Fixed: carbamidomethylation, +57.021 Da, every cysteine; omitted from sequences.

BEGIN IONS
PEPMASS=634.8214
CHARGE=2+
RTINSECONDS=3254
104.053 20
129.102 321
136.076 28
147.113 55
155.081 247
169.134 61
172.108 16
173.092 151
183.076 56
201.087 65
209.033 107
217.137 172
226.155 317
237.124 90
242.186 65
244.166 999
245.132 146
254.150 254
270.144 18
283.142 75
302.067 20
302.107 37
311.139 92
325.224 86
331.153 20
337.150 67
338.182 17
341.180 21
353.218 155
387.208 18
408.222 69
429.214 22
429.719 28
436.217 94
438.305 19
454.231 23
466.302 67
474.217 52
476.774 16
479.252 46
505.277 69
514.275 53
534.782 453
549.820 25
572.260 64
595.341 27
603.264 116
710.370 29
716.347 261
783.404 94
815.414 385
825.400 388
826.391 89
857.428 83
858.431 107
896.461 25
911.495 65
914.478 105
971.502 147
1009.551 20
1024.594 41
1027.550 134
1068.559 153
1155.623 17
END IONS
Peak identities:
y1	147.11
y2	244.17
y4	474.22
y5	603.26
y6	716.35
y7	815.41
y8	914.48
y9	971.50
y10	1068.56
y10++	534.78
b2	201.09
b5	454.23
y1-H2O	129.10
y2-H2O	226.16
y3-H2O	341.18
y8-H2O	896.46
b2-H2O	183.08
b4-H2O	337.15
b5-H2O	436.22
a2	173.09
a3	270.14
int. PG	155.08
int. PGV	254.15
int. PGVV	353.22
int. PGVVL	466.30
int. PGVVLE	595.34
First choice: EAPGVVLEDDPK
Certainty: 0.99
Modifications: none | Chemical formula: C55H89N13O21 | Calculated mass: 1267.6296 Da | Mass error: -1.1 ppm | Bond coverage: 9 of 11 | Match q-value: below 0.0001 | Taxon: Liquorilactobacillus hordei | Precursor neutral mass: 1267.628 Da

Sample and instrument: Conditions of this sample: organism: Liquorilactobacillus hordei; strain: TMW 1.1822; material: whole culture cells; treatment: none (single culture); time: 10 hour; medium: water kefir medium. The proteins had been digested by trypsin. Acquisition details: instrument Q Exactive HF, fragmentation HCD.